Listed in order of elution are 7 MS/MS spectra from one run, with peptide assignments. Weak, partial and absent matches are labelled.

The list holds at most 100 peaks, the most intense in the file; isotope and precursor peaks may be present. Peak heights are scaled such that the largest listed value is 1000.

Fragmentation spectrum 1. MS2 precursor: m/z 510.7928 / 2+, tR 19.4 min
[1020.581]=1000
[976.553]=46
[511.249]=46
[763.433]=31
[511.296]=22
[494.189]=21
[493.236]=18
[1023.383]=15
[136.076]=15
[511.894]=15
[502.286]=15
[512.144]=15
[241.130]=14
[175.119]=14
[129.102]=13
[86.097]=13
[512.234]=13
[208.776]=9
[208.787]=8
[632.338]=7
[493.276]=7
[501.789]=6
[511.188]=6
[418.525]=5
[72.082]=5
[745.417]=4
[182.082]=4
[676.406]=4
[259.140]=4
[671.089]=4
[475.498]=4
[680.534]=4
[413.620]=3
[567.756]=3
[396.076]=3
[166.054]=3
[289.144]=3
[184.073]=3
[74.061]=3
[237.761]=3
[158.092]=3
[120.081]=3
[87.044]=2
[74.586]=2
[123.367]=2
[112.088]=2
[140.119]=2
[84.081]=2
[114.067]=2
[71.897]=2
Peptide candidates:
1. TRSSTVLTR | 85%
Formula: C41H77N15O15; Monoisotopic mass: 1019.5724 Da; Source protein: Zinc finger protein 407 (ZNF407, Q9C0G0)
Fragment matches: 175.12 = y1, 676.41 = y6, 763.43 = y7, 632.34 = b6, 745.42 = b7, 158.09 = y1-NH3, 259.14 = y2-NH3, 241.13 = b2-NH3, 74.06 = a1, 501.79 = precursor-H2O++, 502.29 = precursor-NH3++, 1020.58 = precursor, 72.08 = V immonium, 86.10 = L/I immonium, 112.09 = R-NH3 immonium

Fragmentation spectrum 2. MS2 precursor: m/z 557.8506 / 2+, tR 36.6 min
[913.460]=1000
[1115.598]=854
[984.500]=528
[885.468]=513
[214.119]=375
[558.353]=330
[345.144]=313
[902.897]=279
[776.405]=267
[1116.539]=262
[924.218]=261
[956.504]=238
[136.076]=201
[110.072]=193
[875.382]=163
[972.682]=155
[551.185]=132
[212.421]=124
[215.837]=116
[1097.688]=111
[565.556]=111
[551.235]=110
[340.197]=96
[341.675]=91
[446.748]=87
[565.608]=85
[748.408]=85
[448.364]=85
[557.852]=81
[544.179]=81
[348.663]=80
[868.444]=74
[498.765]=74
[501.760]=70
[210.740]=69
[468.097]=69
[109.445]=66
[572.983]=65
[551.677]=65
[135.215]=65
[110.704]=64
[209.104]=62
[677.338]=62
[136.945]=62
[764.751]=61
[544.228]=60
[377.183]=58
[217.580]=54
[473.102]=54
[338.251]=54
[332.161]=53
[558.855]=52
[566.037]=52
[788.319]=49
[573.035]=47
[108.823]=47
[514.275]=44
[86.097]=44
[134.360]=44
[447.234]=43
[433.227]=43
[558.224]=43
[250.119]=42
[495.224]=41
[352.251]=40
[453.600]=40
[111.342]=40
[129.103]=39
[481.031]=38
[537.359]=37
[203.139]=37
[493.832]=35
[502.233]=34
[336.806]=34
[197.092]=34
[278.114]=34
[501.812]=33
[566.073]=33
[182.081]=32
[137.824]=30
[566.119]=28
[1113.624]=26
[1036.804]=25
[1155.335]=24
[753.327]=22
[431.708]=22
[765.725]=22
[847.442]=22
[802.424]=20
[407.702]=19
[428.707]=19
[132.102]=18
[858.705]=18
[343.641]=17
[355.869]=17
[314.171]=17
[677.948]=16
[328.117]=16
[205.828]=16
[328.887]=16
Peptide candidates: no reliable match
Seems to contain ions of: KRNDYVHAL, 2+, precursor 558.30. Ions: 132.10 = y1, 203.14 = y2, 340.20 = y3, 514.28 = b4, 677.34 = b5, 776.41 = b6, 913.46 = b7, 984.50 = b8

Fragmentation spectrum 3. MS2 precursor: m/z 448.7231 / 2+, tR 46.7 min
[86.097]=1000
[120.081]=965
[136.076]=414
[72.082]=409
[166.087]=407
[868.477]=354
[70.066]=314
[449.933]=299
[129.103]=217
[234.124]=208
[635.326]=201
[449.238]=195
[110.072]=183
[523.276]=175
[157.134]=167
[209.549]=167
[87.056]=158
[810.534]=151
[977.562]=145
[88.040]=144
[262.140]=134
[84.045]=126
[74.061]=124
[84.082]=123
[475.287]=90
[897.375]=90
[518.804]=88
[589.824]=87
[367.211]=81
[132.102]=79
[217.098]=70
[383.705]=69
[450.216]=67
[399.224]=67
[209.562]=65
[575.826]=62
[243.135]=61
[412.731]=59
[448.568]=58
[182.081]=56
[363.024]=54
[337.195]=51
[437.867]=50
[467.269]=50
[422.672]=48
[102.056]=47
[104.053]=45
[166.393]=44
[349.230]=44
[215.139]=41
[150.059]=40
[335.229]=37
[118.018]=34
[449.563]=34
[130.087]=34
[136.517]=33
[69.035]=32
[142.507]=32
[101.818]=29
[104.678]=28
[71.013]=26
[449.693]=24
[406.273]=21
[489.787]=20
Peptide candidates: no peptide assigned

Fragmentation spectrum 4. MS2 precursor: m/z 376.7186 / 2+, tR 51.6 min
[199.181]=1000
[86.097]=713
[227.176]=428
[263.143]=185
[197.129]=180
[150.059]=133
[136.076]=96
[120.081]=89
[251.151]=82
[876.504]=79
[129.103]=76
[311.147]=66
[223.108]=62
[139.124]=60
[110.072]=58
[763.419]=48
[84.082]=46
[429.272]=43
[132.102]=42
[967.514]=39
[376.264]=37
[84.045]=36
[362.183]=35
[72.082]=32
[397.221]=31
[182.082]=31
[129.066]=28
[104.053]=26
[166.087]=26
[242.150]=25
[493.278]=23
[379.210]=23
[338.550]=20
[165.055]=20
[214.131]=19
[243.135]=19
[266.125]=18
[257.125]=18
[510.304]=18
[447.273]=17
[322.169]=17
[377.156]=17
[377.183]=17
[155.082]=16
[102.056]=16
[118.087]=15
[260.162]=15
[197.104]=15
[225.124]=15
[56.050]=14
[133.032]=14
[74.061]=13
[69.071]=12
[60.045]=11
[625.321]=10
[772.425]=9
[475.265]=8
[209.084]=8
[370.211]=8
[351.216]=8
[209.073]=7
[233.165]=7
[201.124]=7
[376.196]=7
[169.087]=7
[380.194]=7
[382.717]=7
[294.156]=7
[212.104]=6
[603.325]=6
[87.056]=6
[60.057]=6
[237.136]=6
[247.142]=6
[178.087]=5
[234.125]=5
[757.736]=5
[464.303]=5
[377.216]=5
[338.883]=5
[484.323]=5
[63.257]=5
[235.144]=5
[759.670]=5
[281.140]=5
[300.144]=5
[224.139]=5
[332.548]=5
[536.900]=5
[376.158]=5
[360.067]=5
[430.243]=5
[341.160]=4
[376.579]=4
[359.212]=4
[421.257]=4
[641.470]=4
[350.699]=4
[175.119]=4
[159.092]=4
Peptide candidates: unidentified

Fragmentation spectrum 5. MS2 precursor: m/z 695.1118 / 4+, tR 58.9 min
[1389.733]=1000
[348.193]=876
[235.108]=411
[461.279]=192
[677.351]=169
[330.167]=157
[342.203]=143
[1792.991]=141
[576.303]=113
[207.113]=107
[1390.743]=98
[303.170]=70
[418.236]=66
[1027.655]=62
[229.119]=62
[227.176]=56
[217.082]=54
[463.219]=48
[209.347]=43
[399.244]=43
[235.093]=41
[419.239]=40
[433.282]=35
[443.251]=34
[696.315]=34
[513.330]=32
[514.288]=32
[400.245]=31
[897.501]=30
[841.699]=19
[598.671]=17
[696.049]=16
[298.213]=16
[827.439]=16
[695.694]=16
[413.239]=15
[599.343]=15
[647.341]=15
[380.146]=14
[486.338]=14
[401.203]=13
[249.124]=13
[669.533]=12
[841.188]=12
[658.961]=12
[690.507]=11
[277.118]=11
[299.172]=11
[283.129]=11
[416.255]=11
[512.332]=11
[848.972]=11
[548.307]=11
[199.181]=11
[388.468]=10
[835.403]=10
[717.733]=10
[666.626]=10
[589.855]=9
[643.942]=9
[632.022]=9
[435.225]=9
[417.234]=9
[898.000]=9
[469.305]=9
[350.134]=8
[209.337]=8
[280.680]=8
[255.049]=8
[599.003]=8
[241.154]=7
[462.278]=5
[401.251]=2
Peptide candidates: no reliable match

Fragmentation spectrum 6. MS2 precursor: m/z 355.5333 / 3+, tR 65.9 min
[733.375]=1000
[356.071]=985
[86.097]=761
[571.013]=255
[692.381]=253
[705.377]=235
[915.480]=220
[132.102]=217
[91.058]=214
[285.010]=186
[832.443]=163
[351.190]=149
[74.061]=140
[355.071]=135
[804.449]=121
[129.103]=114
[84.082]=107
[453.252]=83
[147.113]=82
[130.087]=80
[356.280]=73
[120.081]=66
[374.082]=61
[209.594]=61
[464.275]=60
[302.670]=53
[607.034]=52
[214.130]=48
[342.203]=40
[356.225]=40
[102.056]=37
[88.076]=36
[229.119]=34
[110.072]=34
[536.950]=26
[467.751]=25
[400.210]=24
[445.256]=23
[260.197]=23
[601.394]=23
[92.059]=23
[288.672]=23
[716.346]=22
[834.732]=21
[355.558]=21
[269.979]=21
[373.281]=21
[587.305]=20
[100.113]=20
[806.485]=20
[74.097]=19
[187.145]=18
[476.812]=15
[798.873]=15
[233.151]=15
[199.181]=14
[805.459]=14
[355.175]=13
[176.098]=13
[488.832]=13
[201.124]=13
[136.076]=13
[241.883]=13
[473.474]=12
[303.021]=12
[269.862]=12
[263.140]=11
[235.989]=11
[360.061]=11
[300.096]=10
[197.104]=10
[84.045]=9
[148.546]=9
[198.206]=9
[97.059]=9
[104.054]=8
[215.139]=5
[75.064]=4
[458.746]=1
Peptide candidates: no peptide assigned

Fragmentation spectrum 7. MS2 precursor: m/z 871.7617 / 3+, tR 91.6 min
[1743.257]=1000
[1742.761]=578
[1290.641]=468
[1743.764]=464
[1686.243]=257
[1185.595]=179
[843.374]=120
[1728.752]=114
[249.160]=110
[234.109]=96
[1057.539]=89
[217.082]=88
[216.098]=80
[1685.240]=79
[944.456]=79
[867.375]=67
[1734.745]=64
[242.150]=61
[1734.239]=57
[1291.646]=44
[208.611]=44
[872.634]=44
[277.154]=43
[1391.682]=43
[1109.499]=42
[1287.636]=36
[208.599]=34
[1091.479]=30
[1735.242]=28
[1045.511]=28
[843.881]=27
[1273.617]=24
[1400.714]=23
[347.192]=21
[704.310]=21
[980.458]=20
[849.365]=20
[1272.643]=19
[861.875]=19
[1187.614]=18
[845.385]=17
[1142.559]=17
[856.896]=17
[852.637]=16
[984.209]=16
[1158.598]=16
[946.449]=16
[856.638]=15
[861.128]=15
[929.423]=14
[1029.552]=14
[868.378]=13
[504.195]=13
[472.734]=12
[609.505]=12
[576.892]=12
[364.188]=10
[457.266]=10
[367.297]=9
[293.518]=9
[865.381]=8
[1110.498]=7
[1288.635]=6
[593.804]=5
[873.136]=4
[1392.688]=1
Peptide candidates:
1. LYSSSDDVIELTPSNFNREVIQS | 90%
Formula: C113H177N29O42; Monoisotopic mass: 2612.2606 Da; Source protein: Protein disulfide-isomerase A6 (PDIA6, Q15084)
Fragment matches: 234.11 = y2, 347.19 = y3, 1290.64 = y11, 1391.68 = y12, 277.15 = b2, 364.19 = b3, 867.38 = b8, 980.46 = b9, 1109.50 = b10, 216.10 = y2-H2O, 217.08 = y2-NH3, 1272.64 = y11-H2O, 1273.62 = y11-NH3, 849.37 = b8-H2O, 1091.48 = b10-H2O, 249.16 = a2, 457.27 = int(IELT), 868.38 = b8 isotope, 1110.50 = b10 isotope, 1291.65 = y11 isotope, 1392.69 = y12 isotope

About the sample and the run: Sample origin: Homo sapiens. Conditions of this sample: material: lung tumor tissue; clinical group: non-small cell lung carcinoma; extract: MHC class I immunoprecipitation (W6/32), eluted peptides. No digest: the peptides were measured without adding a protease. Instrument of acquisition: orbitrap.